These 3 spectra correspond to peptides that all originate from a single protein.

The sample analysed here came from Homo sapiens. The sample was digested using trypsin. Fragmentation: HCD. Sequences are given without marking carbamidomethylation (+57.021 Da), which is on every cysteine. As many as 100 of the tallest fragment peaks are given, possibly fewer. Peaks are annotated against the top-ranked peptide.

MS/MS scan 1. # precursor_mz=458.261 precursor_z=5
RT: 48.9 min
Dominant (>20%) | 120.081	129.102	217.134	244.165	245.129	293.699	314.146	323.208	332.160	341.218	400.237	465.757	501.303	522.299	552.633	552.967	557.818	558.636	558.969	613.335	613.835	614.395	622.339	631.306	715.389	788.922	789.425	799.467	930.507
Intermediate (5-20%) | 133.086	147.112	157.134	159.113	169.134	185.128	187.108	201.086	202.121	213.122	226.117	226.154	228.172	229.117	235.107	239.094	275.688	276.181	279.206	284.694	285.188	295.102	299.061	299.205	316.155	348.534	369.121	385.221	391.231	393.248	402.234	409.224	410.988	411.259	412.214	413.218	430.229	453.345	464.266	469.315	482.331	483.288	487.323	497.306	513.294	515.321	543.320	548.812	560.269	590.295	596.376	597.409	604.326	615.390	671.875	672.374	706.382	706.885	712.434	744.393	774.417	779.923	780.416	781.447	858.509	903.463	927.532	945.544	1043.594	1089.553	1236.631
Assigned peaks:
- 147.112: y(1)
- 244.165: y(2)
- 341.218: y(3)
- 469.315: y(4)
- 597.409: y(5)
- 299.205: y(5)²⁺
- 712.434: y(6)
- 799.467: y(7)
- 400.237: y(7)²⁺
- 930.507: y(8)
- 465.757: y(8)²⁺
- 1043.594: y(9)
- 522.299: y(9)²⁺
- 348.534: y(9)³⁺
- 557.818: y(10)²⁺
- 622.339: y(11)²⁺
- 671.875: y(12)²⁺
- 715.389: y(13)²⁺
- 788.922: y(14)²⁺
- 558.636: y(15)³⁺
- 228.172: b(2)
- 501.303: b(5)
- 858.509: b(8)
- 945.544: b(9)
- 129.102: y(1)-H2O
- 226.154: y(2)-H2O
- 323.208: y(3)-H2O
- 391.231: y(7)-H2O²⁺
- 513.294: y(9)-H2O²⁺
- 548.812: y(10)-H2O²⁺
- 613.335: y(11)-H2O²⁺
- 706.382: y(13)-H2O²⁺
- 780.416: y(14)-NH3²⁺
- 483.288: b(5)-H2O
- 596.376: b(6)-H2O
- 927.532: b(9)-H2O
- 464.266: b(9)-H2O²⁺
- 157.134: internal AL-CO
- 159.113: internal VS-CO
- 185.128: internal AL
- 187.108: internal VS
- 201.086: internal EA
- 217.134: internal PF-CO
- 229.117: internal VE
- 235.107: internal FS
- 245.129: internal PF
- 332.160: internal PFS
- 402.234: internal KVSS
- 560.269: internal PFSVE
- 631.306: internal PFSVEA
- 120.081: Imm-F
- 558.969: y(15)³⁺ M+1
- 613.835: y(11)-H2O²⁺ M+1
- 672.374: y(12)²⁺ M+1
- 706.885: y(13)-H2O²⁺ M+1
- 789.425: y(14)²⁺ M+1
Match: VKVSSLPFSVEALMSDKKPPK
ID confidence: 99%

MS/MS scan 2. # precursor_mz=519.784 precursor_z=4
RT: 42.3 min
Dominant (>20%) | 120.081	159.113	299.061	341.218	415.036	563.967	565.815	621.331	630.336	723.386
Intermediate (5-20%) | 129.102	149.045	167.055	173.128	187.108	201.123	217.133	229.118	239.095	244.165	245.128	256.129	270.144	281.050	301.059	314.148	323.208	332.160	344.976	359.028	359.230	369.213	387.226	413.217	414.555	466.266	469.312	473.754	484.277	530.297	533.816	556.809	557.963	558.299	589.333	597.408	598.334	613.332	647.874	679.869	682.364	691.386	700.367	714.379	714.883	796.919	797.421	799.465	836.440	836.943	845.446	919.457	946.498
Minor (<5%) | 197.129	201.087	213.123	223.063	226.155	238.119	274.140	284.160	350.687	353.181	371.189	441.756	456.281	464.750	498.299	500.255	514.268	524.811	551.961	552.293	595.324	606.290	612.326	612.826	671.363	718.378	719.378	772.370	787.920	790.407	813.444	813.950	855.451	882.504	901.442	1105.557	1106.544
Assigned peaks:
- 244.165: y(2)
- 341.218: y(3)
- 469.312: y(4)
- 597.408: y(5)
- 799.465: y(7)
- 473.754: y(8)²⁺
- 530.297: y(9)²⁺
- 565.815: y(10)²⁺
- 630.336: y(11)²⁺
- 679.869: y(12)²⁺
- 723.386: y(13)²⁺
- 796.919: y(14)²⁺
- 845.446: y(15)²⁺
- 563.967: y(15)³⁺
- 187.108: b(2)
- 274.140: b(3)
- 387.226: b(4)
- 484.277: b(5)
- 718.378: b(7)
- 129.102: y(1)-H2O
- 226.155: y(2)-H2O
- 323.208: y(3)-H2O
- 882.504: y(8)-CH4SO
- 441.756: y(8)-CH4SO²⁺
- 464.750: y(8)-H2O²⁺
- 498.299: y(9)-CH4SO²⁺
- 533.816: y(10)-CH4SO²⁺
- 556.809: y(10)-H2O²⁺
- 598.334: y(11)-CH4SO²⁺
- 621.331: y(11)-H2O²⁺
- 647.874: y(12)-CH4SO²⁺
- 671.363: y(12)-NH3²⁺
- 691.386: y(13)-CH4SO²⁺
- 714.379: y(13)-H2O²⁺
- 787.920: y(14)-H2O²⁺
- 813.444: y(15)-CH4SO²⁺
- 836.440: y(15)-H2O²⁺
- 256.129: b(3)-H2O
- 369.213: b(4)-H2O
- 466.266: b(5)-H2O
- 613.332: b(6)-H2O
- 700.367: b(7)-H2O
- 159.113: a(2)
- 359.230: a(4)
- 456.281: a(5)
- 173.128: internal SL-CO
- 201.087: internal EA
- 201.123: internal SL
- 217.133: internal PF-CO
- 229.118: internal VE
- 245.128: internal PF
- 314.148: internal PFS-H2O
- 332.160: internal PFS
- 120.081: Imm-F
- 714.883: y(13)-H2O²⁺ M+1
- 797.421: y(14)²⁺ M+1
- 813.950: y(15)-CH4SO²⁺ M+1
- 836.943: y(15)-H2O²⁺ M+1
Match: VSSLPFSVEALM(+15.99)SDKKPPK
ID confidence: 99%

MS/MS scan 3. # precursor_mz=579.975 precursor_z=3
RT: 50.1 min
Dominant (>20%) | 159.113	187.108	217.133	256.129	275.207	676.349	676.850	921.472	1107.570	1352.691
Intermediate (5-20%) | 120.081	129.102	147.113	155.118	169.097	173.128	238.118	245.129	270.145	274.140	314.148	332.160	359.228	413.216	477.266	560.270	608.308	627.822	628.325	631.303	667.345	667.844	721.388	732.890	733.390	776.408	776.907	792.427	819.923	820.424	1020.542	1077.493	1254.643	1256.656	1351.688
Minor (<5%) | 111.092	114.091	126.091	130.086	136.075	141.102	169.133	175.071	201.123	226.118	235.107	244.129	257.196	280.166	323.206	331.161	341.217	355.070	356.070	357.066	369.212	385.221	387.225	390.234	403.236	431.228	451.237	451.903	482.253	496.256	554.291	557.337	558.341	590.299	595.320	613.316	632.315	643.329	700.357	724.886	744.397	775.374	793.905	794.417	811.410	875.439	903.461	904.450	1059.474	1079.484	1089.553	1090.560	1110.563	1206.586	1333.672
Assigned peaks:
- 147.113: y(1)
- 275.207: y(2)
- 390.234: y(3)
- 477.266: y(4)
- 608.308: y(5)
- 721.388: y(6)
- 792.427: y(7)
- 921.472: y(8)
- 1020.542: y(9)
- 1107.570: y(10)
- 554.291: y(10)²⁺
- 1254.643: y(11)
- 627.822: y(11)²⁺
- 1351.688: y(12)
- 676.349: y(12)²⁺
- 732.890: y(13)²⁺
- 776.408: y(14)²⁺
- 819.923: y(15)²⁺
- 187.108: b(2)
- 274.140: b(3)
- 387.225: b(4)
- 129.102: y(1)-H2O
- 130.086: y(1)-NH3
- 257.196: y(2)-H2O
- 590.299: y(5)-H2O
- 903.461: y(8)-H2O
- 904.450: y(8)-NH3
- 1089.553: y(10)-H2O
- 1333.672: y(12)-H2O
- 667.345: y(12)-H2O²⁺
- 811.410: y(15)-NH3²⁺
- 169.097: b(2)-H2O
- 256.129: b(3)-H2O
- 369.212: b(4)-H2O
- 159.113: a(2)
- 359.228: a(4)
- 173.128: internal SL-CO
- 175.071: internal SS
- 201.123: internal SL
- 217.133: internal PF-CO
- 235.107: internal FS
- 244.129: internal DK
- 245.129: internal PF
- 314.148: internal PFS-H2O
- 331.161: internal SDK
- 332.160: internal PFS
- 431.228: internal PFSV
- 560.270: internal PFSVE
- 120.081: Imm-F
- 628.325: y(11)²⁺ M+1
- 667.844: y(12)-H2O²⁺ M+1
- 676.850: y(12)²⁺ M+1
- 733.390: y(13)²⁺ M+1
- 776.907: y(14)²⁺ M+1
- 820.424: y(15)²⁺ M+1
- 1090.560: y(10)-H2O M+1
- 1352.691: y(12) M+1
Match: VSSLPFSVEALMSDKK
ID confidence: 99%

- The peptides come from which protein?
  Homeobox protein MSX-2 (MSX2, P35548).

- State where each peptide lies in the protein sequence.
  VKVSSLPFSVEALMSDKKPPK (40-60), VSSLPFSVEALMSDKK (42-57), VSSLPFSVEALMSDKKPPK (42-60).

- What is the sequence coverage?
  They cover 8% of the protein, 21 of its 267 residues.